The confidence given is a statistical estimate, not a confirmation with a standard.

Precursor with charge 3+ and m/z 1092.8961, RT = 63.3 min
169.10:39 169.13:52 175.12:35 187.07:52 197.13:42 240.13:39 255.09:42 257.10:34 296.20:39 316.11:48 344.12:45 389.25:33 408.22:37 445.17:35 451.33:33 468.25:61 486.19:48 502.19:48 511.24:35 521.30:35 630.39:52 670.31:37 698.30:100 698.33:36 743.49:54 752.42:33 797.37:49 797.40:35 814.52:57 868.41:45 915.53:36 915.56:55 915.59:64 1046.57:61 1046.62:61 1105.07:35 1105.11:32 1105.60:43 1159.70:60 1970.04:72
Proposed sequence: [+42.0106]-AGEEGP[+15.9949]VVAAEPAAPAIGEPMDIMTALQLTLR
Match confidence: high, 90%
Elemental formula: C142H234N36O48S2
Monoisotopic mass: 3275.6418 Da
Explained intensity: 50%
Cleavages seen: 13 of 31
Protein's organism: Arachis hypogaea
Measured neutral mass: 3275.666 Da
Ions assigned: 175.12 [y1], 240.13 [int PAA], 316.11 [int GEE], 389.25 [y3], 408.22 [int PAAPA], 468.25 [int PAIGE], 486.19 [b5], 630.39 [y5], 670.31 [a7], 698.30 [b7], 743.49 [y6], 797.37 [b8], 814.52 [y7], 868.41 [b9], 915.56 [y8], 1105.07 [y21++], 1159.70 [y10], 1970.04 [y18]

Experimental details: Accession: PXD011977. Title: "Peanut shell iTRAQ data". This sample is of Arachis hypogaea origin. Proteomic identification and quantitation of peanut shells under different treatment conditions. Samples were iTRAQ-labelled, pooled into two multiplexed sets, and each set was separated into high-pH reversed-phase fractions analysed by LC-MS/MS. Sample details: run type: fraction series; material: shell; extract: high-pH reversed-phase peptide fraction; itraq channels: mixed treatment conditions. Protease used: trypsin. Instrument: TripleTOF 5600.